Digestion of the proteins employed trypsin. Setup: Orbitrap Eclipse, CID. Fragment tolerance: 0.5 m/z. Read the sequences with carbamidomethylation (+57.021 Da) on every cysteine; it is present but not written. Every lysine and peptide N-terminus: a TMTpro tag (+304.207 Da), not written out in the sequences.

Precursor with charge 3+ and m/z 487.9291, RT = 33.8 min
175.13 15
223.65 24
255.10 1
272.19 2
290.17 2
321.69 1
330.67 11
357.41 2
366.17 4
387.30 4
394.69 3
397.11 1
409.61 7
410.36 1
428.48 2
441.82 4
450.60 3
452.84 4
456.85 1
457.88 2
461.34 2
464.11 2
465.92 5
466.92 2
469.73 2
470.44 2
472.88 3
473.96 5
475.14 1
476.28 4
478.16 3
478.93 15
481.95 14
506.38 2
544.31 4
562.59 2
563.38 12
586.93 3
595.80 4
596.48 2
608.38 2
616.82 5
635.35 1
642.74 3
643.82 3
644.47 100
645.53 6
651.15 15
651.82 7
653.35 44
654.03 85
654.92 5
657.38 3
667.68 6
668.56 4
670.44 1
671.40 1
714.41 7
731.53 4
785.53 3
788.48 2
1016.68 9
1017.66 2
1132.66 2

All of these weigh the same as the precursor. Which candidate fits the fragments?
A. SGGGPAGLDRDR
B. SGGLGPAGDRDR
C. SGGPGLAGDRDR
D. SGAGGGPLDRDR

The answer is A. How many b and y ions does each candidate match? 13 for A, 8 for B, 8 for C and 7 for D.

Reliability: firm
Ion assignments:
mz,ion
175.13,y1
223.65,y3²⁺
290.17,y2
330.67,b5²⁺
478.93,y9²⁺
481.95,precursor-H2O³⁺
506.38,b3
544.31,y4-NH3
563.38,b4
586.93,b10²⁺
644.47,b11²⁺
714.41,y6-NH3
785.53,y7-NH3
788.48,b7
1016.68,b9
1017.66,b9 M+1